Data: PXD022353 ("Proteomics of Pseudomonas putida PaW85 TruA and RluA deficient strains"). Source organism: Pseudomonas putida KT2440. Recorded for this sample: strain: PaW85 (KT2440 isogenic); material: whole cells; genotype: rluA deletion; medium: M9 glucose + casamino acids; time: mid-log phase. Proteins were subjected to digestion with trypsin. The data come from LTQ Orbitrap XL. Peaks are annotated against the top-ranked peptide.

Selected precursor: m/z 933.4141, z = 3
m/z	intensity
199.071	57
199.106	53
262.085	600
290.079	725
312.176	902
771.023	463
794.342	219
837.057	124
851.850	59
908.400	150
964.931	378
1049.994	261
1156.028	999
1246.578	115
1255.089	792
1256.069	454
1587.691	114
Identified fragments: 199.106 -> internal PT | 262.085 -> a2 | 290.079 -> b2 | 312.176 -> y2 | 794.342 -> y16++ | 837.057 -> y25+++ | 851.850 -> y17++ | 908.400 -> y18++ | 964.931 -> y19++ | 1049.994 -> y21++ | 1156.028 -> y23++ | 1246.578 -> y25-NH3++ | 1255.089 -> y25++ | 1587.691 -> y16
Shortlist: {"C[Carbamidomethyl]EPTPDGIIIDGGQMGGGEVHGHGDHR": "strong"}
Matched intensity: 85%
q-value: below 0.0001
From protein: 3-phosphoshikimate 1-carboxyvinyltransferase (aroA, Q88M05)
Residues: 672-698
Observed mass: 2797.220 Da